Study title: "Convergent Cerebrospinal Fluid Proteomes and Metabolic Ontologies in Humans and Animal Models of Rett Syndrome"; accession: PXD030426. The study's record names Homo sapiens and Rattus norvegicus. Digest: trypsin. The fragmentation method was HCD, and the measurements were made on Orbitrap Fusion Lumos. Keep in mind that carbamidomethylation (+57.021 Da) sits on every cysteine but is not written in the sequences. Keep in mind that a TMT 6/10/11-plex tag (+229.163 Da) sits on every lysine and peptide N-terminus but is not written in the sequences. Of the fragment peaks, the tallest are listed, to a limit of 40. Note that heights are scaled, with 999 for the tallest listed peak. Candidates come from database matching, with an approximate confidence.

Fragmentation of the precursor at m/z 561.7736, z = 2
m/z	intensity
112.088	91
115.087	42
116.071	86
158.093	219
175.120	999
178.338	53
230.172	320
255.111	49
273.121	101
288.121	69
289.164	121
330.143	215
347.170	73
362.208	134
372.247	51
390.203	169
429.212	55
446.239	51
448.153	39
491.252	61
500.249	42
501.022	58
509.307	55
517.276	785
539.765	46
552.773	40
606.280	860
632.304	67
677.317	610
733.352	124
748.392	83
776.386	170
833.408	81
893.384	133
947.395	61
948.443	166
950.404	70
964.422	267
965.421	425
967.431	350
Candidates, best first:
1. CTDAVGDR (prob. 99%)
Mods: only the fixed ones | Calculated monoisotopic mass: 1121.5338 Da | Precursor error: -1.0 ppm | Intensity explained: 75% | Bond coverage: 7 of 7 | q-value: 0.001 | Protein match: Complement component C9 (C9, P02748) | Position in protein: 78-85 | Taxon: Homo sapiens | Residues whose order the peaks leave open: none
Fragment annotation:
175.12,y(1)
347.17,y(3)
446.24,y(4)
517.28,y(5)
632.30,y(6)
733.35,y(7)
390.20,b(1)
491.25,b(2)
606.28,b(3)
677.32,b(4)
776.39,b(5)
833.41,b(6)
948.44,b(7)
158.09,y(1)-NH3
273.12,y(2)-NH3
330.14,y(3)-NH3
429.21,y(4)-NH3
500.25,y(5)-NH3
362.21,a(1)
748.39,a(5)
552.77,precursor-H2O^2+
288.12,internal-TDA
112.09,imm. R-NH3
230.17,tag ion